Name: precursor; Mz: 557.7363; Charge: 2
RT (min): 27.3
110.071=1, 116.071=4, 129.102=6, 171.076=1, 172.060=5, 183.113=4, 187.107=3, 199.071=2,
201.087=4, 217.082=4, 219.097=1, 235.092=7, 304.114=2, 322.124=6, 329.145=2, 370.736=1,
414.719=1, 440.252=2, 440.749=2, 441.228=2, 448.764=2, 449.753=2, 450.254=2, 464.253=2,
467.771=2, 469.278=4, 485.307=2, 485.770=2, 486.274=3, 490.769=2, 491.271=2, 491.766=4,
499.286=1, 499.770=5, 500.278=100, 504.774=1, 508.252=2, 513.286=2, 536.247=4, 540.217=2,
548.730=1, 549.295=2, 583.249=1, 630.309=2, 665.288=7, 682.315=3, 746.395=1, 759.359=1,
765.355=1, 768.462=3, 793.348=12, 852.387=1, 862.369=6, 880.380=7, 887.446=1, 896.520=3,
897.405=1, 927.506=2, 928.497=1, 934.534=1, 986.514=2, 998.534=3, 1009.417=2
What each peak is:
235.092  y2
322.124  y3
536.247  b5
665.288  b6
793.348  b7
880.380  b8
1009.417  b9
217.082  y2-H2O
304.114  y3-H2O
862.369  b8-H2O
183.113  a2
508.252  a5
765.355  a7
852.387  a8
548.730  parent-H2O++
110.071  Imm-H
Interpretation: [Gln->pyro-Glu]-QVSTHEQSES
Match probability: 99%
Alternative assignments: none
Share of listed intensity explained: 25%
Bond coverage: 5 of 9
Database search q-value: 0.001
Observed mass: 1113.458 Da
Residues the ladder does not order: Q1-H5
Probably co-isolated: KVKEPSVQEA, charge 2, m/z 557.81; its peaks: y2 219.097, b4 485.307, y6 630.309, b7 768.462, y8 887.446, b8 896.520, y9 986.514

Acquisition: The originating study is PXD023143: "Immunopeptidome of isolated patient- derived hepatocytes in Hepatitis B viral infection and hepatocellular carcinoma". The sample comes from Homo sapiens. Conditions of this sample: extract: HLA-I bound peptides (immunoprecipitation). Measurement was carried out with no protease digestion. The instrument in this experiment was Orbitrap Fusion Lumos; ions were fragmented by HCD.